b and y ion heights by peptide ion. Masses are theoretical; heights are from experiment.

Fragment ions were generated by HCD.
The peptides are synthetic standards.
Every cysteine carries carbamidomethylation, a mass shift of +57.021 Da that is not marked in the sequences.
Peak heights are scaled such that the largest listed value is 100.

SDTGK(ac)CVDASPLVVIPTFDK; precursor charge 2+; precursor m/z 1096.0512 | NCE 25
262.140 (2) y2+; 409.208 (3) y3+; 531.241 (12) b5+; 607.309 (100) y5+; 691.272 (6) b6+; 720.393 (33) y6+; 790.340 (10) b7+; 819.461 (19) y7+
905.367 (7) b8+; 918.529 (7) y8+; 976.404 (9) b9+; 995.022 (2) y18++; 1063.436 (13) b10+; 1128.666 (34) y10+; 1215.698 (21) y11+; 1273.573 (5) b12+
1286.735 (10) y12+; 1372.641 (8) b13+; 1401.762 (28) y13+; 1471.710 (11) b14+; 1500.831 (12) y14+; 1584.794 (16) b15+; 1660.861 (15) y15+

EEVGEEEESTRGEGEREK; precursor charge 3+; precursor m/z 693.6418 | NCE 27
259.092 (25) b2+; 358.161 (4) b3+; 415.182 (2) b4+; 531.270 (2) y9++; 544.225 (2) b5+; 574.786 (7) y10++; 618.321 (2) y5+; 639.308 (9) y11++
703.829 (22) y12++; 768.350 (44) y13++; 804.385 (2) y7+; 832.872 (17) y14++; 861.382 (100) y15++; 902.385 (2) b16++; 910.917 (51) y16++; 975.438 (2) y17++

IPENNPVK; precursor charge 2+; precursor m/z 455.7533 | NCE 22
147.113 (2) y1+; 211.144 (2) b2+; 399.211 (100) y7++; 568.273 (1) b5+; 571.320 (1) y5+; 700.362 (6) y6+; 764.394 (2) b7+; 797.415 (18) y7+

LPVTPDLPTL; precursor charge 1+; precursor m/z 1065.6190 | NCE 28
211.144 (6) b2+; 233.150 (2) y2+; 310.213 (5) b3+; 330.202 (62) y3+; 411.260 (37) b4+; 443.286 (13) y4+; 508.313 (2) b5+; 623.340 (46) b6+
655.366 (100) y6+; 736.424 (100) b7+; 756.414 (38) y7+; 833.477 (3) b8+; 934.524 (9) b9+; 952.535 (11) y9+

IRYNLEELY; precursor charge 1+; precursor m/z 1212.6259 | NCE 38
182.081 (15) y1+; 270.192 (69) b2+; 433.256 (12) b3+; 547.299 (42) b4+; 789.425 (85) b6+; 918.468 (100) b7+; 1031.552 (15) b8+; 1099.542 (19) y8+

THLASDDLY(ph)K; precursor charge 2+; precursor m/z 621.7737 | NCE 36
147.113 (19) y1+; 239.114 (100) b2+; 352.198 (32) b3+; 390.142 (55) y2+; 423.235 (4) b4+; 503.227 (19) y3+; 571.250 (12) y9++; 618.253 (15) y4+
733.280 (8) y5+; 740.321 (7) b7+; 820.312 (13) y6+; 853.405 (2) b8+; 891.350 (30) y7+; 1004.434 (38) y8+

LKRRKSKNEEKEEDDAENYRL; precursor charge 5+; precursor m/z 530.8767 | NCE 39
132.102 (7) y1+; 228.166 (3) b5+++; 288.203 (12) y2+; 337.889 (5) b8+++; 380.904 (3) b9+++; 449.309 (7) b7++; 451.266 (44) y3+; 466.616 (5) b11+++
506.330 (3) b8++; 509.630 (21) b12+++; 552.644 (22) b13+++; 565.309 (100) y4+; 570.852 (19) b9++; 590.987 (33) b14+++; 629.329 (24) b15+++; 635.373 (42) b10++
653.008 (4) b16+++; 694.352 (36) y5+; 699.420 (28) b11++; 763.942 (15) b12++; 765.389 (7) y6+; 828.463 (14) b13++; 885.977 (14) b14++

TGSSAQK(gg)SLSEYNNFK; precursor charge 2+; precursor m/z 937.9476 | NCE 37
147.113 (40) y1+; 159.076 (68) b2+; 246.108 (33) b3+; 294.181 (69) y2+; 404.178 (26) b5+; 408.224 (70) y3+; 522.267 (78) y4+; 532.236 (21) b6+
685.330 (72) y5+; 814.373 (37) y6+; 901.405 (100) y7+; 1014.489 (47) y8+; 1101.521 (100) y9+; 1343.659 (29) y10+

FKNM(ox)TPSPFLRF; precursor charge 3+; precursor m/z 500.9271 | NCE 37
166.086 (18) y1+; 218.139 (1) y3++; 276.171 (7) b2+; 319.652 (2) b5++; 322.187 (7) y2+; 340.200 (24) y5++; 368.178 (2) b6++; 390.214 (4) b3+
435.271 (25) y3+; 537.249 (2) b4+; 556.284 (2) y9++; 582.340 (43) y4+; 638.297 (7) b5+; 679.393 (100) y5+; 766.425 (18) y6+; 822.381 (1) b7+
863.477 (18) y7+

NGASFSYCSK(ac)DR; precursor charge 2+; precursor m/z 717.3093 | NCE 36
172.072 (48) b2+; 175.119 (34) y1+; 243.109 (37) b3+; 290.146 (5) y2+; 330.141 (7) b4+; 435.692 (1) y6++; 460.251 (7) y3+; 547.283 (23) y4+
707.314 (48) y5+; 870.377 (47) y6+; 957.409 (100) y7+; 1104.478 (45) y8+; 1191.510 (69) y9+; 1262.547 (7) y10+; 1319.568 (1) y11+

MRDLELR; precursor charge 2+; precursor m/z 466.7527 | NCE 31
175.119 (37) y1+; 288.149 (7) b2+; 288.203 (100) y2+; 323.155 (1) b5++; 401.233 (6) y6++; 403.176 (18) b3+; 417.246 (5) y3+; 516.260 (11) b4+
530.330 (23) y4+; 645.302 (92) b5+; 758.387 (20) b6+

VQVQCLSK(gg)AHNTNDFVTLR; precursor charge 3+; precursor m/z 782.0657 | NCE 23
175.119 (2) y1+; 228.134 (51) b2+; 327.203 (13) b3+; 455.261 (4) b4+; 608.807 (3) y10++; 615.292 (2) b5+; 635.388 (3) y5+; 644.326 (6) y11++
728.376 (2) b6+; 765.395 (6) y12++; 808.911 (23) y13++; 815.408 (2) b7+; 855.405 (2) b14++; 865.453 (15) y14++; 928.939 (2) b15++; 945.468 (42) y15++
965.505 (2) y8+; 1009.497 (54) y16++; 1059.031 (100) y17++; 1079.548 (5) y9+; 1216.607 (3) y10+

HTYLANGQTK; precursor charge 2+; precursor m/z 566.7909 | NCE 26
147.113 (10) y1+; 239.114 (77) b2+; 248.160 (15) y2+; 402.177 (9) b3+; 433.241 (4) y4+; 493.738 (4) b9++; 515.261 (10) b4+; 547.283 (11) y5+
586.298 (4) b5+; 618.321 (21) y6+; 731.405 (23) y7+; 885.421 (11) b8+; 894.468 (100) y8+; 986.469 (8) b9+; 995.516 (64) y9+